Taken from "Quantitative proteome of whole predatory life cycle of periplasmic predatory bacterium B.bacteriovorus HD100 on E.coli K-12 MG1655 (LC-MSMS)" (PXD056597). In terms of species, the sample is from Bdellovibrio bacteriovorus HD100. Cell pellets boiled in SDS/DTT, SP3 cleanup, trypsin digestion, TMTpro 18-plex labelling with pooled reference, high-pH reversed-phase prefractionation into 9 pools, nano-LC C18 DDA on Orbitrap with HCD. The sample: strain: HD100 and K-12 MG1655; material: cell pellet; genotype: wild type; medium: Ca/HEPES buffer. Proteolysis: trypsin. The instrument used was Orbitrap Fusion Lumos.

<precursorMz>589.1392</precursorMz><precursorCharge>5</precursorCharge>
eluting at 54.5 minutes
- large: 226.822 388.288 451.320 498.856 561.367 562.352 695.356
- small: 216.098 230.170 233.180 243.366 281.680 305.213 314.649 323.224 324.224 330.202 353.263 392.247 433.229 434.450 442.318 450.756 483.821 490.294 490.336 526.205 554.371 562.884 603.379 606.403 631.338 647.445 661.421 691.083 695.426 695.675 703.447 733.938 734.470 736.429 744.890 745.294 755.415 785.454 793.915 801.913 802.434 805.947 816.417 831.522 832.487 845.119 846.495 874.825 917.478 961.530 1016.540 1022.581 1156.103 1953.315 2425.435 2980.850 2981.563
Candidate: [+304.2071]-SIGVGQYQHDVNQSQLK[+304.2071]K[+304.2071], probability 0.99
Formula: C111[13C]21H216N30[15N]6O38
Calculated mass: 2940.6603 Da
Precursor mass error: -0.2 ppm
Intensity explained: 35%
Bond coverage: 12 of 17
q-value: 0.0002
Protein's organism: Bdellovibrio bacteriovorus
Observed mass: 2940.660 Da
Residues the ladder does not order: I2-G3, G5-Q6, Y7-D10
Peak annotations:
y_1 451.320
y_3++ 498.856
b_3 562.352
b_10++ 695.356
whole tag 305.213
b_4 661.421
y_5++ 606.403
y_4++ 562.884
y_2++ 442.318
b_11++ 744.890
b_1 392.247
y_4-NH3++ 554.371
b_6 846.495
b_12++ 801.913